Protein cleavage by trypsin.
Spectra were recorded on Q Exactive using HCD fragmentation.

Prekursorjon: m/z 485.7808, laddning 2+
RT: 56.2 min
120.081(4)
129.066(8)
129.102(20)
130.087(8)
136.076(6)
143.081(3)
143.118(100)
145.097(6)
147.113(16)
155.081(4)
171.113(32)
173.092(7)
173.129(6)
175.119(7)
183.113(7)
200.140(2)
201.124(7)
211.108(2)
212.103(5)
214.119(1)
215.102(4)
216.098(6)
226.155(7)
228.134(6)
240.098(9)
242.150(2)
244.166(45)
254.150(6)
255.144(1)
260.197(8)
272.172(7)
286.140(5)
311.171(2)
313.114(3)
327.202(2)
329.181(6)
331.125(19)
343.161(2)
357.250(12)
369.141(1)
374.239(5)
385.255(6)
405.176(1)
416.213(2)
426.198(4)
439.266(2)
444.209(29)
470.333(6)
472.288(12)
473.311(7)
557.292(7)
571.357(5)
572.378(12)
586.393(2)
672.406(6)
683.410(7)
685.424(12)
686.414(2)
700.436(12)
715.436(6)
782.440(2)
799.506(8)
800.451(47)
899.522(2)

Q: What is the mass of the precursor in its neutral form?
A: Subtract 1.00728 from the m/z and multiply the result by 2: 969.547 Da.

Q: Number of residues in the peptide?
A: Its length is 9 residues.

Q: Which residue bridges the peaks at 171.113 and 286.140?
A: Here the gap is 115.027, a match for aspartate (D) with its residue mass of 115.027.

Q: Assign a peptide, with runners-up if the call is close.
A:
#1 AVDSQILPK 0.99

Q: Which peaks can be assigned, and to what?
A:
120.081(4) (?)
129.066(8) (?)
129.102(20) (y1-18)
130.087(8) (y1-17)
136.076(6) (?)
143.081(3) (?)
143.118(100) (a2)
145.097(6) (?)
147.113(16) (y1)
155.081(4) (?)
171.113(32) (b2)
173.092(7) (?)
173.129(6) (?)
175.119(7) (?)
183.113(7) (?)
200.140(2) (?)
201.124(7) (?)
211.108(2) (?)
212.103(5) (?)
214.119(1) (?)
215.102(4) (int. VD)
216.098(6) (int. SQ)
226.155(7) (y2-18)
228.134(6) (?)
240.098(9) (?)
242.150(2) (int. QI)
244.166(45) (y2)
254.150(6) (?)
255.144(1) (?)
260.197(8) (?)
272.172(7) (?)
286.140(5) (b3)
311.171(2) (int. SQI-18)
313.114(3) (int. DSQ-18)
327.202(2) (?)
329.181(6) (int. SQI)
331.125(19) (int. DSQ)
343.161(2) (?)
357.250(12) (y3)
369.141(1) (?)
374.239(5) (?)
385.255(6) (?)
405.176(1) (?)
416.213(2) (?)
426.198(4) (?)
439.266(2) (?)
444.209(29) (int. DSQI)
470.333(6) (y4)
472.288(12) (?)
473.311(7) (?)
557.292(7) (?)
571.357(5) (?)
572.378(12) (?)
586.393(2) (?)
672.406(6) (?)
683.410(7) (?)
685.424(12) (y6)
686.414(2) (?)
700.436(12) (?)
715.436(6) (?)
782.440(2) (y7-18)
799.506(8) (?)
800.451(47) (y7)
899.522(2) (y8)

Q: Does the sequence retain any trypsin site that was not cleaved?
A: None present.

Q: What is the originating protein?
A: Large ribosomal subunit protein eL6 (RPL6, Q02878), residues 252 to 260.

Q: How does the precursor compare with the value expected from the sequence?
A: The calculated m/z equals 485.7820; accordingly, the error equals -2.5 ppm.